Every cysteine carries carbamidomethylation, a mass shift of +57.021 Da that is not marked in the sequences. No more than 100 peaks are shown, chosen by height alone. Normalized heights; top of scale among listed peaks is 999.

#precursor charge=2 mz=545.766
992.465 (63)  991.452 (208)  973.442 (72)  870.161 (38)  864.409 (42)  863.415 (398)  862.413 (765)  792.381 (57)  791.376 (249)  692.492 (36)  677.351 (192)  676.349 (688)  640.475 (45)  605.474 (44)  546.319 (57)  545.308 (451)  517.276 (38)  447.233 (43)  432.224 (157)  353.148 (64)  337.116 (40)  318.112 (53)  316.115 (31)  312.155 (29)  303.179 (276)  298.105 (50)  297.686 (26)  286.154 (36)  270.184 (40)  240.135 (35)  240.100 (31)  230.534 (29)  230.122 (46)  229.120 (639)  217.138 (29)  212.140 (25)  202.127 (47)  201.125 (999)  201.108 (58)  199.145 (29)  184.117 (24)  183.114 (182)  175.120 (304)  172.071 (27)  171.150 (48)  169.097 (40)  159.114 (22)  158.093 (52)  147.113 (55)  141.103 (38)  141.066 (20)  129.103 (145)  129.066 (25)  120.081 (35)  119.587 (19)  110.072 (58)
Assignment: VEADMIQ(deam)QR
Match confidence: 98%
Elemental formula: C44H75N13O17S; Calculated mass: 1089.5125 Da; Explained intensity: 72%; Bond coverage: 7 of 8; Protein match: Small ribosomal subunit protein uS5m (MRPS5, P82675); Species: Homo sapiens; Residues whose order the peaks leave open: M5-I6
What each peak is: 158.09 -> y1-NH3 | 175.12 -> y1 | 201.13 -> a2 | 202.13 -> a2 M+1 | 229.12 -> b2 | 230.12 -> b2 M+1 | 286.15 -> y2-NH3 | 298.11 -> int(EAD-H2O) | 303.18 -> y2 | 316.12 -> int(EAD) | 318.11 -> int(ADM) | 432.22 -> y3 | 676.35 -> y5 | 677.35 -> y5 M+1 | 791.38 -> y6 | 792.38 -> y6 M+1 | 862.41 -> y7 | 863.42 -> y7 M+1 | 973.44 -> y8-H2O | 991.45 -> y8

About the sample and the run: Sample: Homo sapiens. The protease here was trypsin. Spectra were acquired by HCD fragmentation.